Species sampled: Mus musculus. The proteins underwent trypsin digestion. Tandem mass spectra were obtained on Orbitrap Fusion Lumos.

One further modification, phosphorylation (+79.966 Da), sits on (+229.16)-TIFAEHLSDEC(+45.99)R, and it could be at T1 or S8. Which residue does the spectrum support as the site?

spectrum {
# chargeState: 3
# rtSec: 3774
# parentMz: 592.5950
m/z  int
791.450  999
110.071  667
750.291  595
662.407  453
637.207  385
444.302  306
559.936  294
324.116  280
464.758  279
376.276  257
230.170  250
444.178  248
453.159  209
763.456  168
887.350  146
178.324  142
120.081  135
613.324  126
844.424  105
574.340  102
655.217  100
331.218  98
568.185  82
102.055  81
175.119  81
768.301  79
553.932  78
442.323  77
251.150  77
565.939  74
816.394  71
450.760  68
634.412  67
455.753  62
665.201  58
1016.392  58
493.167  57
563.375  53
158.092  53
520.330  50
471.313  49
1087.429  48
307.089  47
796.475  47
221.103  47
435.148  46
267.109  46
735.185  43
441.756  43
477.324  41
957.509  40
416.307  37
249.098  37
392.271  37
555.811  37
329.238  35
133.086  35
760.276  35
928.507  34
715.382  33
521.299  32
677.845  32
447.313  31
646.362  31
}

With the modification on S8 there is a fit to b2 at 444.302, b4 at 662.407 and b5 at 791.450; with it on T1 there is not. The modification resides on S8; written in full, (+229.16)-TIFAEHLS(+79.97)DEC(+45.99)R.

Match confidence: very strong, 99%
Fragment assignments:
102.055,immonium E
110.071,immonium H
120.081,immonium F
158.092,y1-NH3
175.119,y1
230.170,whole tag
249.098,EH-H2O internal
251.150,HL internal
267.109,EH internal
307.089,y2-NH3
324.116,y2
331.218,b1
416.307,a2
435.148,y3-H2O
444.178,y7-H3PO4 2+
444.302,b2
453.159,y3
455.753,b6-H2O 2+
464.758,b6 2+
493.167,y7 2+
521.299,b7 2+
555.811,b8-H3PO4 2+
559.936,precursor-H3PO4 3+
563.375,a3
568.185,y4
613.324,b9-H3PO4 2+
634.412,a4
637.207,y5-H3PO4
662.407,b4
677.845,b10-H3PO4 2+
735.185,y5
750.291,y6-H3PO4
763.456,a5
791.450,b5
887.350,y7-H3PO4
928.507,b6
1016.392,y8-H3PO4
1087.429,y9-H3PO4